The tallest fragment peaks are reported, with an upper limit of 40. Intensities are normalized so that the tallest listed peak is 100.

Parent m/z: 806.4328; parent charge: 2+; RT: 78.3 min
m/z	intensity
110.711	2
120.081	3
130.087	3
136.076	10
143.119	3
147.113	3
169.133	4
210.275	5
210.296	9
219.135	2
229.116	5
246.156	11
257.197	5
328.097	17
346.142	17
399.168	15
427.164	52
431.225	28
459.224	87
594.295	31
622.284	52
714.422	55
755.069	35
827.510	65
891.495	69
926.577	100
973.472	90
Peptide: [-17.0265]-QAYLYVINKIM[+15.9949]TR
P(correct): 90%
Modifications: cyclisation to pyroglutamate on the N-terminus and oxidation on M11
Theoretical neutral mass: 1610.8490 Da
Precursor mass error: +1.2 ppm
Matched intensity: 62%
Backbone bonds with an ion: 4 of 12
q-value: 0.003
From protein: ATP synthase subunit b, chloroplastic (atpF, Q8HTL5)
Protein positions: 135-147
Species: Chlamydomonas reinhardtii
Observed mass: 1610.851 Da
Residues whose order the peaks leave open: Q1-Y3, I7-R13
Interpreted peaks: 891.50 is y7; 346.14 is b3; 459.22 is b4; 622.28 is b5; 714.42 is y6-CH4SO; 827.51 is y7-CH4SO; 926.58 is y8-CH4SO; 594.30 is a5; 136.08 is imm(Y)

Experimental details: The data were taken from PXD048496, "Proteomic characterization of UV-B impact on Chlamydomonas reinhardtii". The sample originates from Chlamydomonas reinhardtii. Cleavage enzyme: trypsin. These spectra were measured on Q Exactive HF.